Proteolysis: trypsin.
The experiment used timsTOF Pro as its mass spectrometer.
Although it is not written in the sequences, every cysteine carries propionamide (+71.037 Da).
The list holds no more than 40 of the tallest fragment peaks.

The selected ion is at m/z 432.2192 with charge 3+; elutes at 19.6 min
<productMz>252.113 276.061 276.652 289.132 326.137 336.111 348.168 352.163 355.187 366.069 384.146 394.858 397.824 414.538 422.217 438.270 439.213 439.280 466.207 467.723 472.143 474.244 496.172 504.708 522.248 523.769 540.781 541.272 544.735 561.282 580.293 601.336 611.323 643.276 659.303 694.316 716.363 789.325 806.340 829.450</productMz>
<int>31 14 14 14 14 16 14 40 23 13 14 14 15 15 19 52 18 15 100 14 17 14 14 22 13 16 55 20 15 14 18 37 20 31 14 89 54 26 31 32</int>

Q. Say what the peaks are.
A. 438.270 -> y3+; 601.336 -> y4+; 716.363 -> y5+; 829.450 -> y6+; 540.781 -> y8++; 352.163 -> b3+; 466.207 -> b4+; 694.316 -> b6+; 561.282 -> b5-H2O+

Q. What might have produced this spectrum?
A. DVHNLDYYKK (99%)

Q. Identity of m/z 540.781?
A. The identity of the m/z 540.781 peak is y8++: the last 8 residues (HNLDYYKK), charge 2+.

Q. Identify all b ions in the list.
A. b3, b4 and b6.

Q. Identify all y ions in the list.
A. y3, y4, y5, y6 and y8.